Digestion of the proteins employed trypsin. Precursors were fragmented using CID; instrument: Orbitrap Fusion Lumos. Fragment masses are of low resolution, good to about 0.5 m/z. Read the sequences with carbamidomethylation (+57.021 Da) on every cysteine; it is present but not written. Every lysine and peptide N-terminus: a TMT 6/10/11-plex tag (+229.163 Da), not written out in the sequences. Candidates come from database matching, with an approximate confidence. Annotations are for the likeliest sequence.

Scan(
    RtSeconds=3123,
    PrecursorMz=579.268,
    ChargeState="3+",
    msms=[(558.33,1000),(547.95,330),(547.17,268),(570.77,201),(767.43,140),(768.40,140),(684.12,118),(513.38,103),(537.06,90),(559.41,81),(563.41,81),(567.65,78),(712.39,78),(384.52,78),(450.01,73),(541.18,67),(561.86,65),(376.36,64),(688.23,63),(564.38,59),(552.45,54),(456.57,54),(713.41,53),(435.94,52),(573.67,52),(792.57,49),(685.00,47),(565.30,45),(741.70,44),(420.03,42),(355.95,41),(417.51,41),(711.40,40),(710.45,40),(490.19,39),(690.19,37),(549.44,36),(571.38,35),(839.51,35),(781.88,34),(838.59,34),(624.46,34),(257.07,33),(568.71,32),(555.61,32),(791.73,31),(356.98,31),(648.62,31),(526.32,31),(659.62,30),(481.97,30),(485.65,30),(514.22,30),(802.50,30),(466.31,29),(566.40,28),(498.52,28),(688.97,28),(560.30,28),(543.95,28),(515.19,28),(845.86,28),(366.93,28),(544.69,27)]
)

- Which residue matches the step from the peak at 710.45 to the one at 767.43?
  Gap 56.98: glycine (G), residue mass 57.02.

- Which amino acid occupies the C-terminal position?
  R = arginine.

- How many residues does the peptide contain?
  Residue count: 12.

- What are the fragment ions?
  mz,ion
547.17,b(3)-18
767.43,y(6)
712.39,b(4)
710.45,y(5)

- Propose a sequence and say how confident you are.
  1) TM(ox)SM(ox)WAGPDHWR (prob. 0.99)